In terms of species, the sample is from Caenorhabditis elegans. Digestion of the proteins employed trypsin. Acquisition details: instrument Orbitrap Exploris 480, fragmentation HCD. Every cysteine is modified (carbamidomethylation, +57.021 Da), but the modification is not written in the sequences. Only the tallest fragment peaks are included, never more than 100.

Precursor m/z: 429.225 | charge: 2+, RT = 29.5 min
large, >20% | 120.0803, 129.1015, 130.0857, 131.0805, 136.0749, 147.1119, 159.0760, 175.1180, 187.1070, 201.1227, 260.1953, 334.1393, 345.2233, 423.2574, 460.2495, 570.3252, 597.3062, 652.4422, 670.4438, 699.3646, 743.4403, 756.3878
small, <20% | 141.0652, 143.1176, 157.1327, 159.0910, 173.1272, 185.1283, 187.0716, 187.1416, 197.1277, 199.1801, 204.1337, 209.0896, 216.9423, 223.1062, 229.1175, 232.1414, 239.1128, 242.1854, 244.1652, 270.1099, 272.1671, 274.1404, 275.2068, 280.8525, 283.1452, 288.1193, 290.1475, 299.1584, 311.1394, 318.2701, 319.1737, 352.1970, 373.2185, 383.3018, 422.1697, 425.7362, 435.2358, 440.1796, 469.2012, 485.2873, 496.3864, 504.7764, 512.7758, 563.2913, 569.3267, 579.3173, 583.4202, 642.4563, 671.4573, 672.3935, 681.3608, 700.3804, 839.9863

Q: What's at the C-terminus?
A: The residue is lysine (K).

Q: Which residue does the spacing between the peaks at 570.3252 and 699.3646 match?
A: Observed 129.0394, residue mass 129.0426, matched to glutamate (E).

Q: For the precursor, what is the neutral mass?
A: 856.435 Da, i.e. (m/z − 1.00728) × 2.

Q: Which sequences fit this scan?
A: TGEFYLK
Certainty: confident

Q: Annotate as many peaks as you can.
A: 120.0803 (Imm-F), 129.1015 (y1-H2O+), 130.0857 (y1-NH3+), 131.0805 (a2+), 136.0749 (Imm-Y), 141.0652 (b2-H2O+), 147.1119 (y1+), 159.0760 (b2+), 187.0716 (internal GE), 242.1854 (y2-H2O+), 260.1953 (y2+), 270.1099 (b3-H2O+), 288.1193 (b3+), 311.1394 (internal FY), 334.1393 (internal GEF), 422.1697 (internal EFY-H2O), 423.2574 (y3+), 440.1796 (internal EFY), 570.3252 (y4+), 681.3608 (y5-H2O+), 699.3646 (y5+), 756.3878 (y6+)

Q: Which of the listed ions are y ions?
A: y1, y2, y3, y4, y5 and y6.